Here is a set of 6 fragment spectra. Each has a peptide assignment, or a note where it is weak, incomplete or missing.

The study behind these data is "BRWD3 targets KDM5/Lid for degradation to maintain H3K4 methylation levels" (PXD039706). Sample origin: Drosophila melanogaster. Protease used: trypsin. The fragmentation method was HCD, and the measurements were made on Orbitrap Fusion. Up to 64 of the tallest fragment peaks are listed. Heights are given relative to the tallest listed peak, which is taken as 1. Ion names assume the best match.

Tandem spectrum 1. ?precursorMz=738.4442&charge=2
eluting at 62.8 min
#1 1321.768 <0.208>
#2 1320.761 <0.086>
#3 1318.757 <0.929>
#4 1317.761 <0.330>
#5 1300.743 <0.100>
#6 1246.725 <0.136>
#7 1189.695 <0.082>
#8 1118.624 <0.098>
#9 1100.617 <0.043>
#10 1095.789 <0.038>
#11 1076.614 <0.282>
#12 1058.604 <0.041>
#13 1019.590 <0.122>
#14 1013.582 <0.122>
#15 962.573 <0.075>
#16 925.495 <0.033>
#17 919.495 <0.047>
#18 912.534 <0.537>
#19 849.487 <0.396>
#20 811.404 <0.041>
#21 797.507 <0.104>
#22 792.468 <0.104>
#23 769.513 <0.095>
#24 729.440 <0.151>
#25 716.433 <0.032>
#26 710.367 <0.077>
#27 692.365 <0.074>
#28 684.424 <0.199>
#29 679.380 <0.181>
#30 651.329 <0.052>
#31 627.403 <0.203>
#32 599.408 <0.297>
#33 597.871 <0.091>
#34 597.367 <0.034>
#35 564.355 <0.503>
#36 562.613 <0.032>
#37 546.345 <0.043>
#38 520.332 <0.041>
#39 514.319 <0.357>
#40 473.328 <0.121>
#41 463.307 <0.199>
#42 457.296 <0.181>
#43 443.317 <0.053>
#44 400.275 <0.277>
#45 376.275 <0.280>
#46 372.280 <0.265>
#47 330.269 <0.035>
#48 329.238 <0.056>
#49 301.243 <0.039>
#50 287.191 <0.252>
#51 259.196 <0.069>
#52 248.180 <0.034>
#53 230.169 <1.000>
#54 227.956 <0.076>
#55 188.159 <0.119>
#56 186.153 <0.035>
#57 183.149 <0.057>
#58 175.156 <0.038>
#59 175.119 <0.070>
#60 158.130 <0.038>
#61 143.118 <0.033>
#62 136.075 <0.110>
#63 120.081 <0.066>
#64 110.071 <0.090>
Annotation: 376.28: y1+ +K(tmt), 463.31: y2+ +S, 564.36: y3+ +T, 679.38: y4+ +D, 792.47: y5+ +L, 849.49: y6+ +G, 962.57: y7+ +I, 1019.59: y8+ +G, 1076.61: y9+ +G, 1189.70: y10+ +L, 287.19: b1+ +(tmt)-G, 400.28: b2+ +L, 457.30: b3+ +G, 514.32: b4+ +G, 627.40: b5+ +I, 684.42: b6+ +G, 797.51: b7+ +L, 912.53: b8+ +D, 1013.58: b9+ +T, 1100.62: b10+ +S, 546.35: y3-H2O+, 1058.60: y9-H2O+, 259.20: a1+, 372.28: a2+, 599.41: a5+, 769.51: a7+, 729.44: precursor-H2O++, 230.17: tag ion
Suggested sequence: (tmt)-GLGGIGLDTSK(tmt), very strong
Mods: a TMT 6/10/11-plex tag on the N-terminus and a TMT 6/10/11-plex tag on K11 | Intensity explained: 65% | Residues the ladder does not order: none

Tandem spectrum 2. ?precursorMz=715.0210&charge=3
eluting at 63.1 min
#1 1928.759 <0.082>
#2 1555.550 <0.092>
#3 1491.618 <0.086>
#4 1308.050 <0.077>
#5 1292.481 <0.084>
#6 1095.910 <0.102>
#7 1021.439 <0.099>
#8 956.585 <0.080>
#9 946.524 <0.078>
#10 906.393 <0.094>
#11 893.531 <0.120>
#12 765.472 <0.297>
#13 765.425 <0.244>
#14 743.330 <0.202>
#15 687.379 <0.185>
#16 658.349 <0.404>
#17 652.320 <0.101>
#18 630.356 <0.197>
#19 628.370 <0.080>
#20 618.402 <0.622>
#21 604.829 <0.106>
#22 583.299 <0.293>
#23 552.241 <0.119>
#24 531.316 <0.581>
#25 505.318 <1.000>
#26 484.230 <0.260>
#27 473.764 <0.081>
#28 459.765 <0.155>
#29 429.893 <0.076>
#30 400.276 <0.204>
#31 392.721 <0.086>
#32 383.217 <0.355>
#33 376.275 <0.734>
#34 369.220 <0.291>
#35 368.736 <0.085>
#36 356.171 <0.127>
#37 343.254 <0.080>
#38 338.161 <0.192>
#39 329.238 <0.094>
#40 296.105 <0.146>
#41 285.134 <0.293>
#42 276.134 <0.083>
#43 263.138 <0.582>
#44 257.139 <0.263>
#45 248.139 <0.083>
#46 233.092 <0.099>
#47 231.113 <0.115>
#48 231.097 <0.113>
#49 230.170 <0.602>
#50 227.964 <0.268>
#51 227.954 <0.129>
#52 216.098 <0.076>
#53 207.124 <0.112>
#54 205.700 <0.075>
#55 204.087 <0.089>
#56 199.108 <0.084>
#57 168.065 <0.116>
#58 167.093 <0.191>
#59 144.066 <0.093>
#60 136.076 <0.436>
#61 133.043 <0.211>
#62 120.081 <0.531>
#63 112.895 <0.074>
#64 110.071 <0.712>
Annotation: 376.28: y1+ +K(tmt), 505.32: y2+ +E, 618.40: y3+ +I, 765.47: y4+ +F, 893.53: y5+ +Q, 285.13: b2+ +HF, 356.17: b3+ +A, 484.23: b5+ +GA, 583.30: b6+ +V, 743.33: b7+ +C(cam), 906.39: b8+ +Y, 338.16: b3-H2O+, 552.24: b10-H2O++, 257.14: a2+, 216.10: int. NT, 231.10: int. TE, 248.14: int. QF-CO, 276.13: int. QF, 110.07: immonium H, 120.08: immonium F, 133.04: immonium C(cam), 136.08: immonium Y, 230.17: tag ion
Suggested sequence: HFAGAVC(cam)YNTEQFIEK(tmt), very strong
Mods: carbamidomethylation on C7 and a TMT 6/10/11-plex tag on K16 | Intensity explained: 54% | From protein: Myosin heavy chain 95F (jar, Q01989) | Organism: Drosophila melanogaster | Residues the ladder does not order: H1-F2, G4-A5, N9-E11

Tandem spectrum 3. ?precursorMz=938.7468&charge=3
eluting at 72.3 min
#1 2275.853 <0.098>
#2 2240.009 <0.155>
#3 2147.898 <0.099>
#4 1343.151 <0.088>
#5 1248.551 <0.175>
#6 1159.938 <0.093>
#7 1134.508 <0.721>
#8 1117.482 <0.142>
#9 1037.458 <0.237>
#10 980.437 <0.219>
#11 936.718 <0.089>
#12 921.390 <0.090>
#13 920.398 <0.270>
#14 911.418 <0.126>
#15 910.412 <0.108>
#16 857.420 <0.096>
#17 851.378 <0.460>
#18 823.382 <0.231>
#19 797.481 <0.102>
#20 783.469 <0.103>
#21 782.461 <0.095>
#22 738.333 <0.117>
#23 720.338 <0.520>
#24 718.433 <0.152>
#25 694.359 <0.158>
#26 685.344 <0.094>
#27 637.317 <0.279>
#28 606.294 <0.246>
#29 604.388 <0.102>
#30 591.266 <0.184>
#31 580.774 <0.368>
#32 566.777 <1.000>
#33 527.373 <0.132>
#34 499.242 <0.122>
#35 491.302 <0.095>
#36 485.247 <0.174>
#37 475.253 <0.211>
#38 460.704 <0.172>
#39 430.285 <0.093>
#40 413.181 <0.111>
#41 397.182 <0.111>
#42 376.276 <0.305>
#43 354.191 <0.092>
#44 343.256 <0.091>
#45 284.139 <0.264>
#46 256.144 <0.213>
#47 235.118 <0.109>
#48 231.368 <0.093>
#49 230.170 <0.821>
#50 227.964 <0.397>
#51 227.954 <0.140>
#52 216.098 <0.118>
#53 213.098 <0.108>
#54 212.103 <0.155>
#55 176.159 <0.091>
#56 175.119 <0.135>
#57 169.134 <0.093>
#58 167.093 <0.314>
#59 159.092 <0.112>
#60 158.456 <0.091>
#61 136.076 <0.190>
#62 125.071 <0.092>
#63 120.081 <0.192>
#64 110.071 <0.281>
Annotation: 175.12: y1+ +R, 591.27: y5+, 738.33: y6+ +F, 980.44: y9+ +GGQ, 1037.46: y10+ +G, 1134.51: y11+ +P, 1248.55: y12+ +N, 475.25: b3+ +(tmt)-MGG, 606.29: b4+ +M, 720.34: b5+ +N, 851.38: b6+ +M, 1117.48: y11-NH3+, 920.40: b7-H2O+, 921.39: b7-NH3+, 823.38: a6+, 212.10: int. PGG, 397.18: int. QNPG, 413.18: int. PWE, 120.08: immonium F, 159.09: immonium W, 230.17: tag ion
Suggested sequence: (tmt)-MGGMNMSPWESQNPGGGQFGNNMR with an M+1 precursor, strong
Mods: a TMT 6/10/11-plex tag on the N-terminus | Intensity explained: 43% | Residues the ladder does not order: M1-G3, S7-Q12, G16-Q18, G20-M23

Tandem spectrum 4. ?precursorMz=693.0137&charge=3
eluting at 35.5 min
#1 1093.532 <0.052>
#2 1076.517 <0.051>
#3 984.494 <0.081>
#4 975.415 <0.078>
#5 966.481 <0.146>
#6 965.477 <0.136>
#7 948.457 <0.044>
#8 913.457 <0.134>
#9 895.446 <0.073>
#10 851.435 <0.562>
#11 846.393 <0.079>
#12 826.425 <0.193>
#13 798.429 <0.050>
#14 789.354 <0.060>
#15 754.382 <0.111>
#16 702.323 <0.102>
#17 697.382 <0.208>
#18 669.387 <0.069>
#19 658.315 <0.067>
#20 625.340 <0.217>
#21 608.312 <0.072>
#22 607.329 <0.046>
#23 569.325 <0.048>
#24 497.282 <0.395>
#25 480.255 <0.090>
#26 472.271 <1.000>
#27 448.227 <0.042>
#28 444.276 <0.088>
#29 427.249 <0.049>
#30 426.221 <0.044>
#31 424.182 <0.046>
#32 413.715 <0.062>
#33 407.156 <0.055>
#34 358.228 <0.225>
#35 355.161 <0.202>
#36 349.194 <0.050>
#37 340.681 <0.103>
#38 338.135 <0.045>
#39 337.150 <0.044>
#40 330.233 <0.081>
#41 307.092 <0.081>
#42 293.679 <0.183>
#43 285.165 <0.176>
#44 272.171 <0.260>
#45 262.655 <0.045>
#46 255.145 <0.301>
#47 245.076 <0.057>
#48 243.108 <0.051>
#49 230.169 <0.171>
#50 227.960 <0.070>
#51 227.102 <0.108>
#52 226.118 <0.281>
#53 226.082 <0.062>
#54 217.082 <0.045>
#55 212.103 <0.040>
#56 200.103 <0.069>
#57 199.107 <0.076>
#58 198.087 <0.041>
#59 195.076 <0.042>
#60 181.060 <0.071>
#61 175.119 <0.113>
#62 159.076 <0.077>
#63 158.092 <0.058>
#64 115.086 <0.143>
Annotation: 175.12: y1+ +R, 272.17: y2+ +P, 497.28: y4+ +PQ, 625.34: y5+ +Q, 754.38: y6+ +E, 851.44: y7+ +P, 426.22: y7++, 965.48: y8+ +N, 1093.53: y9+ +Q, 358.23: b1+ +(tmt)-Q, 472.27: b2+ +N, 569.33: b3+ +P, 697.38: b4+ +Q, 826.43: b5+ +E, 913.46: b6+ +S, 984.49: b7+ +A, 158.09: y1-NH3+, 255.15: y2-NH3+, 480.26: y4-NH3+, 608.31: y5-NH3+, 948.46: y8-NH3+, 1076.52: y9-NH3+, 895.45: b6-H2O+, 966.48: b7-H2O+, 330.23: a1+, 444.28: a2+, 669.39: a4+, 798.43: a5+, 159.08: int. SA, 199.11: int. PE-CO, 200.10: int. AQ, 212.10: int. NP, 217.08: int. ES, 226.12: int. PQ, 227.10: int. PE, 243.11: int. QN, 337.15: int. PQE-H2O, 355.16: int. PQE, 230.17: tag ion
Suggested sequence: (tmt)-QNPQESAQNPEQPQPR, moderate

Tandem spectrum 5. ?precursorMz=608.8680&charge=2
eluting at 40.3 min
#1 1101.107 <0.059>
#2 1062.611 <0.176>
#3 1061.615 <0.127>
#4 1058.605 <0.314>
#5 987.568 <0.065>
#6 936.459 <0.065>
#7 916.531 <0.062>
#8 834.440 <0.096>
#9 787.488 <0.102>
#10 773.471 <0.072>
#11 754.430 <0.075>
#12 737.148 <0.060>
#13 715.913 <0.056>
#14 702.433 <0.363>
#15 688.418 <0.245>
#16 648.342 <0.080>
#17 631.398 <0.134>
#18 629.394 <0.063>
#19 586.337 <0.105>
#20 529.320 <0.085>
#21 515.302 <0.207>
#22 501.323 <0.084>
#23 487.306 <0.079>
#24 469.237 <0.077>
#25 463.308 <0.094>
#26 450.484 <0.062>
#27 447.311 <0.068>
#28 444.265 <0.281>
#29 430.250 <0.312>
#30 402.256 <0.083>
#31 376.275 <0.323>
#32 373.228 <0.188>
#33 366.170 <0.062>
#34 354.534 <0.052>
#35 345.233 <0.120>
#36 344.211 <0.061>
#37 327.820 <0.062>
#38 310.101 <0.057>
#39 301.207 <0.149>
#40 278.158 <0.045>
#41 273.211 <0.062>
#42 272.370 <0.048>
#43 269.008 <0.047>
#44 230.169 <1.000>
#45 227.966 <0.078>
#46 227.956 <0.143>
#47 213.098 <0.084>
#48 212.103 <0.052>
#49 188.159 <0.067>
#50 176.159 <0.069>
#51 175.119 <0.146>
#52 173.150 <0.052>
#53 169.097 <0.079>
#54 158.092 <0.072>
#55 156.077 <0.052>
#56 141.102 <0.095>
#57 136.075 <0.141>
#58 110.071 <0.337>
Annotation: 376.28: y1+ +K(tmt), 463.31: y2+ +S, 631.40: y4+ +PA, 688.42: y5+ +G, 787.49: y6+ +V, 916.53: y7+ +Q(deam), 301.21: b1+ +(tmt)-A, 430.25: b2+ +Q(deam), 529.32: b3+ +V, 586.34: b4+ +G, 754.43: b6+ +PA, 273.21: a1+, 402.26: a2+, 501.32: a3+, 230.17: tag ion
Suggested sequence: (tmt)-AQ(deam)VGPASK(tmt), very strong
Mods: a TMT 6/10/11-plex tag on the N-terminus, deamidation on Q2 and a TMT 6/10/11-plex tag on K8 | Intensity explained: 39% | Residues the ladder does not order: P5-A6

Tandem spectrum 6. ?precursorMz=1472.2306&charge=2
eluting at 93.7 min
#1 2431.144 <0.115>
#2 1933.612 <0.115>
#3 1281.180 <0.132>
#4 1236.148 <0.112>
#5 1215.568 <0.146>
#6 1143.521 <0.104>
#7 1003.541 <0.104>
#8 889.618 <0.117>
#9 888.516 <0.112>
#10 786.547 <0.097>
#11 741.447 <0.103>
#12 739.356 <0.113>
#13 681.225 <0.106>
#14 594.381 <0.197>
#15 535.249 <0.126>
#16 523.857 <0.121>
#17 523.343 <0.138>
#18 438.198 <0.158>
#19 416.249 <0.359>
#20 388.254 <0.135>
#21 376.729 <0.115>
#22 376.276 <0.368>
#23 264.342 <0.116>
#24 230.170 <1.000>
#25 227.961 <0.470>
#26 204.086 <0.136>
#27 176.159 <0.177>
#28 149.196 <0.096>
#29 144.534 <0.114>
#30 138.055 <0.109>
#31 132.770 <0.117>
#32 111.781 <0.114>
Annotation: 376.28: y1+ +K(tmt), 523.34: y2+ +F, 594.38: y3+ +A, 741.45: y4+ +F, 888.52: y5+ +F, 1003.54: y6+ +D, 416.25: b1+ +(tmt)-W, 388.25: a1+, 438.20: int. PPQD, 535.25: int. PPPQD, 230.17: tag ion
Suggested sequence: (tmt)-WPPPQDEPQFQTEEDFFAFK(tmt) with an M+2 precursor, strong
Mods: a TMT 6/10/11-plex tag on the N-terminus and a TMT 6/10/11-plex tag on K20 | Intensity explained: 50% | From protein: Myosin 10A, isoform D (Myo10A, Q0KHU0) | Organism: Drosophila melanogaster | Residues the ladder does not order: P2-E14